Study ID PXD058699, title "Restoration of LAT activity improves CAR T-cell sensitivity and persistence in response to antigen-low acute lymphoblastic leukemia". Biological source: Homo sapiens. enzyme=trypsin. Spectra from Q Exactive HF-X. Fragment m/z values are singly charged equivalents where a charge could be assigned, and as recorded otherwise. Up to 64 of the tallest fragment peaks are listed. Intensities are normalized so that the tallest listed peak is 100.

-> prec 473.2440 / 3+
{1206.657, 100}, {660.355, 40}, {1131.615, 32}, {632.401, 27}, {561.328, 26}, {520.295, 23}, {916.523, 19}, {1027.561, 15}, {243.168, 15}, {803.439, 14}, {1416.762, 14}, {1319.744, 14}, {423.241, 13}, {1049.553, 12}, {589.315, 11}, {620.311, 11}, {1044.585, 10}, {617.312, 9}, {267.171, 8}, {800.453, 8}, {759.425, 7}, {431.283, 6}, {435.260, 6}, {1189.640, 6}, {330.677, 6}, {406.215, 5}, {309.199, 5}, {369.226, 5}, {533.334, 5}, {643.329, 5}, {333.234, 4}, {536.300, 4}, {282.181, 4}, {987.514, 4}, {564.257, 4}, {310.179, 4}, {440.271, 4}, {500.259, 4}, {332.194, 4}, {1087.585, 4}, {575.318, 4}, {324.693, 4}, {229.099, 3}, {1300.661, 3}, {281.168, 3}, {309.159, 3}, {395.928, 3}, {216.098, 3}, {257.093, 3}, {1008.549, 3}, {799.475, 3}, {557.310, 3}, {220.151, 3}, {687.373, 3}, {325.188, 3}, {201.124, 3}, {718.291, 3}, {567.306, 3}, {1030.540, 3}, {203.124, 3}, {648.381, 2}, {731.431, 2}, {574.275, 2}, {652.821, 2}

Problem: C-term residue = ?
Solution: Arginine [R].

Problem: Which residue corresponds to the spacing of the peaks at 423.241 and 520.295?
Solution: Taking the difference yields 97.054, in agreement with proline (P), residue mass 97.053.

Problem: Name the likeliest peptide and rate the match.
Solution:
1) IGR[+6.0201]PMVAS[+79.9663]PNQR[+6.0201]: 99%

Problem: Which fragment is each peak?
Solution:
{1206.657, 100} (y(11)-H3PO4), {660.355, 40} (y(6)-H3PO4), {1131.615, 32} (unknown), {632.401, 27} (unknown), {561.328, 26} (b(5)), {520.295, 23} (y(4)), {916.523, 19} (unknown), {1027.561, 15} (unknown), {243.168, 15} (unknown), {803.439, 14} (unknown), {1416.762, 14} (unknown), {1319.744, 14} (unknown), {423.241, 13} (y(3)), {1049.553, 12} (unknown), {589.315, 11} (y(5)-H3PO4), {620.311, 11} (unknown), {1044.585, 10} (unknown), {617.312, 9} (unknown), {267.171, 8} (unknown), {800.453, 8} (b(8)-H3PO4), {759.425, 7} (y(7)-H3PO4), {431.283, 6} (unknown), {435.260, 6} (unknown), {1189.640, 6} (unknown), {330.677, 6} (y(6)-H3PO4(2+)), {406.215, 5} (y(3)-NH3), {309.199, 5} (y(2)), {369.226, 5} (unknown), {533.334, 5} (a(5)), {643.329, 5} (unknown), {333.234, 4} (b(3)), {536.300, 4} (unknown), {282.181, 4} (unknown), {987.514, 4} (y(9)-H3PO4), {564.257, 4} (unknown), {310.179, 4} (unknown), {440.271, 4} (unknown), {500.259, 4} (unknown), {332.194, 4} (unknown), {1087.585, 4} (unknown), {575.318, 4} (y(10)-H3PO4(2+)), {324.693, 4} (unknown), {229.099, 3} (PM internal), {1300.661, 3} (unknown), {281.168, 3} (b(5)(2+)), {309.159, 3} (unknown), {395.928, 3} (unknown), {216.098, 3} (unknown), {257.093, 3} (unknown), {1008.549, 3} (unknown), {799.475, 3} (unknown), {557.310, 3} (unknown), {220.151, 3} (GR[+6.0201] internal), {687.373, 3} (unknown), {325.188, 3} (unknown), {201.124, 3} (unknown), {718.291, 3} (unknown), {567.306, 3} (unknown), {1030.540, 3} (unknown), {203.124, 3} (unknown), {648.381, 2} (unknown), {731.431, 2} (b(7)), {574.275, 2} (unknown), {652.821, 2} (y(11)(2+))